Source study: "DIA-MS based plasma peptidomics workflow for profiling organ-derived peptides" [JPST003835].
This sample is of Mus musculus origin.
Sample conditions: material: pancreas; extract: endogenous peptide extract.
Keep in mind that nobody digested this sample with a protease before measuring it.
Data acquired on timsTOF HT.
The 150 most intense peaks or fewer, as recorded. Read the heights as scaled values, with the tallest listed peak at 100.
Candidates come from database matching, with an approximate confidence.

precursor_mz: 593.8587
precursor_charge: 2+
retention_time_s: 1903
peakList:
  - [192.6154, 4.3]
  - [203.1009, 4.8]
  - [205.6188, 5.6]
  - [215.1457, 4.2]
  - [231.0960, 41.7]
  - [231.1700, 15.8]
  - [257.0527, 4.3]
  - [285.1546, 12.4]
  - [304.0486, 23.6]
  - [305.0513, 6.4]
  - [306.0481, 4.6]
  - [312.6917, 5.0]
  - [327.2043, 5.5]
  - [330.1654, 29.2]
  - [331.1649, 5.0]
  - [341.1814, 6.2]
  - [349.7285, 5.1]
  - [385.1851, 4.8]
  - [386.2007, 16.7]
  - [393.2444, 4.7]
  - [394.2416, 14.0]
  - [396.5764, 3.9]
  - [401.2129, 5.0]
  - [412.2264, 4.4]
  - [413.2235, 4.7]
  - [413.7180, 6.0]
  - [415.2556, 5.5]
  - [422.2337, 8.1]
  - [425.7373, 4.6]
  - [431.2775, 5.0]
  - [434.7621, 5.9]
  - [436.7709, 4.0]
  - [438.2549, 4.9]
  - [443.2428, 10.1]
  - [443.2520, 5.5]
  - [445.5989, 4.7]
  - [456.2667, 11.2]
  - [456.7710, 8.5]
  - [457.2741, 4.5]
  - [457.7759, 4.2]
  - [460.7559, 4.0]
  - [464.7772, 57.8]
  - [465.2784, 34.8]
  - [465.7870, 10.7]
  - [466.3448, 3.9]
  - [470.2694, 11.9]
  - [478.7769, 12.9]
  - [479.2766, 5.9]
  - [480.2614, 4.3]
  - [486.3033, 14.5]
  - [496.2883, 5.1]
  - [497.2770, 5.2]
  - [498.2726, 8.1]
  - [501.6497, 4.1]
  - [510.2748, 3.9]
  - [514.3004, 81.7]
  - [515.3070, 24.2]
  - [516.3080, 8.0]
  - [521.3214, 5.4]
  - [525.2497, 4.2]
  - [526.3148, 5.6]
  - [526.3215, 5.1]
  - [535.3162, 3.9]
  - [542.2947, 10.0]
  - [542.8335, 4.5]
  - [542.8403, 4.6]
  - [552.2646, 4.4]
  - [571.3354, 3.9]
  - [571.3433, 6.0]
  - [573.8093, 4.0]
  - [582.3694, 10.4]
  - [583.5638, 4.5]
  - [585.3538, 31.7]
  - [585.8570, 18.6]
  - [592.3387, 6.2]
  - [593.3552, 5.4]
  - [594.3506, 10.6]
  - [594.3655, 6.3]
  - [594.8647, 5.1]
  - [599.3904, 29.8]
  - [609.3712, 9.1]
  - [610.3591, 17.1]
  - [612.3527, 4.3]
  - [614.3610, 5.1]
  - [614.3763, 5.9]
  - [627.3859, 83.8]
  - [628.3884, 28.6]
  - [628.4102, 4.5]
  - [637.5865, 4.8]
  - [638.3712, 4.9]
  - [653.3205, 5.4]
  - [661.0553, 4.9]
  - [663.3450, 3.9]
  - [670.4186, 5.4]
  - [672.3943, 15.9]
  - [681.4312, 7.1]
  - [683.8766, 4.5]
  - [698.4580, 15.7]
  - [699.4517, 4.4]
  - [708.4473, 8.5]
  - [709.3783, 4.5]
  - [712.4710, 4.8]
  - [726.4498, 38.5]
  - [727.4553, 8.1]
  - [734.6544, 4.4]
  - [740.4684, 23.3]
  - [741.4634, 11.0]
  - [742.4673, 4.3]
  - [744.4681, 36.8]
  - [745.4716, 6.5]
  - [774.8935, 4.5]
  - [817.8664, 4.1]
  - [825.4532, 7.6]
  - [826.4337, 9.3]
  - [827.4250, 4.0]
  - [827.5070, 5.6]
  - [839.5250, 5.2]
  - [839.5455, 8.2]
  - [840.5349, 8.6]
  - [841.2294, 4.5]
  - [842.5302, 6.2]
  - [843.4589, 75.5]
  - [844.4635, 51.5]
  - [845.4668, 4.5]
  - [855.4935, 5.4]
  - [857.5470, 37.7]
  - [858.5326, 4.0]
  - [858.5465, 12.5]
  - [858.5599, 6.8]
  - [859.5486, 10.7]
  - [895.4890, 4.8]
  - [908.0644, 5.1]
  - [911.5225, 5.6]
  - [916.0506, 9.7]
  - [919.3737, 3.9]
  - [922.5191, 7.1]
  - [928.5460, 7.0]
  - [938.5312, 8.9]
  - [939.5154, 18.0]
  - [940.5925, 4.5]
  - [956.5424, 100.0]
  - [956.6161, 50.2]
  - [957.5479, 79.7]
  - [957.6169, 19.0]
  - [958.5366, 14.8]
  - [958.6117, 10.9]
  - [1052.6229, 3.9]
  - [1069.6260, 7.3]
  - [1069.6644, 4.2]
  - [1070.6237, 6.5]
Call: TEVLKTNGLLV (confidence 0.99)
Chemical formula: C53H95N13O17 | Monoisotopic mass: 1185.6969 Da | Precursor mass error: +5.0 ppm | Matched intensity: 43% | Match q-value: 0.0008 | Measured neutral mass: 1185.703 Da | Order taken from the database: T1-E2, N7-G8
Peak identities: 203.1009 -> a2, 231.0960 -> b2, 231.1700 -> y2, 285.1546 -> int. NGL, 330.1654 -> b3, 401.2129 -> int. KTNG, 413.2235 -> b8-H2O^2+, 413.7180 -> b8-NH3^2+, 415.2556 -> a4, 422.2337 -> b8^2+, 443.2520 -> b4, 457.2741 -> int. LKTN, 478.7769 -> b9^2+, 479.2766 -> b9^2+ M+1, 526.3148 -> b10-H2O^2+, 535.3162 -> b10^2+, 571.3433 -> b5, 672.3943 -> b6, 726.4498 -> y7-H2O, 727.4553 -> y7-H2O M+1, 744.4681 -> y7, 745.4716 -> y7 M+1, 825.4532 -> b8-H2O, 826.4337 -> b8-NH3, 839.5250 -> y8-H2O, 843.4589 -> b8, 844.4635 -> b8 M+1, 845.4668 -> b8 M+2, 857.5470 -> y8, 858.5465 -> y8 M+1, 859.5486 -> y8 M+2, 928.5460 -> a9, 938.5312 -> b9-H2O, 939.5154 -> b9-NH3, 956.5424 -> b9, 956.6161 -> y9, 957.5479 -> b9 M+1, 957.6169 -> y9 M+1, 958.6117 -> y9 M+2, 1069.6260 -> b10, 1070.6237 -> b10 M+1